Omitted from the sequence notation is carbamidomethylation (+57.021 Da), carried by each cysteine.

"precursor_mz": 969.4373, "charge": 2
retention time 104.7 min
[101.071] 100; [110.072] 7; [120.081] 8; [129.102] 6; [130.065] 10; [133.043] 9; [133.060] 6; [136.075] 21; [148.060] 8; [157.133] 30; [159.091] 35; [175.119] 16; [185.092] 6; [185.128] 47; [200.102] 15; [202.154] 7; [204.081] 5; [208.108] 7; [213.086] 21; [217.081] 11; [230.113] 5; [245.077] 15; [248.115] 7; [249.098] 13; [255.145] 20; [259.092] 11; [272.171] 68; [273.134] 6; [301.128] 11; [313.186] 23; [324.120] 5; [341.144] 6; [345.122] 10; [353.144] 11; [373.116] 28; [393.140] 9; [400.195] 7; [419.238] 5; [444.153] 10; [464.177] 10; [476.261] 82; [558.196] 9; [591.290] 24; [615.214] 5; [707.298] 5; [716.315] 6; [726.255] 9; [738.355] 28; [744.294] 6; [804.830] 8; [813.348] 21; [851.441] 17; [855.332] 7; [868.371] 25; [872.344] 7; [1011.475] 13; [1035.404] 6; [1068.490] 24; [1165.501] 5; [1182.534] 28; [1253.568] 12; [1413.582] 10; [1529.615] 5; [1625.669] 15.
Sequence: IAQPDCANGCIFDGFPR (confident, 99%)
PTMs: only the fixed ones | Elemental formula: C83H124N24O26S2 | Monoisotopic mass: 1936.8560 Da | Precursor error: +2.1 ppm | Matched intensity: 71% | Backbone bonds with an ion: 14 of 16 | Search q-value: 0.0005 | Measured neutral mass: 1936.860 Da | Stretches of unproven order: I1-A2, P4-D5
Peak labels: 101.07: immonium Q | 476.26: y(4) | 272.17: y(2) | 185.13: b(2) | 157.13: a(2) | 1182.53: y(10) | 373.12: internal-PDC | 738.36: y(6) | 868.37: y(15)-H2O++ | 591.29: y(5) | 1068.49: y(9) | 313.19: b(3) | 813.35: y(14)++ | 213.09: internal-PD | 255.15: y(2)-NH3 | 851.44: y(7) | 175.12: y(1) | 1625.67: y(14) | 200.10: internal-AQ | 1011.48: y(8) | 1253.57: y(11) | 444.15: internal-PDCA | 558.20: internal-PDCAN | 133.04: immonium C(cam) | 804.83: y(14)-NH3++ | 120.08: immonium F | 341.14: internal-QPD | 185.09: internal-PD-CO | 419.24: y(3) | 707.30: y(12)++ | 615.21: internal-PDCANG | 1165.50: y(10)-NH3

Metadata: Protease for the digest: trypsin. Spectra were acquired by HCD fragmentation; the instrument was Q Exactive.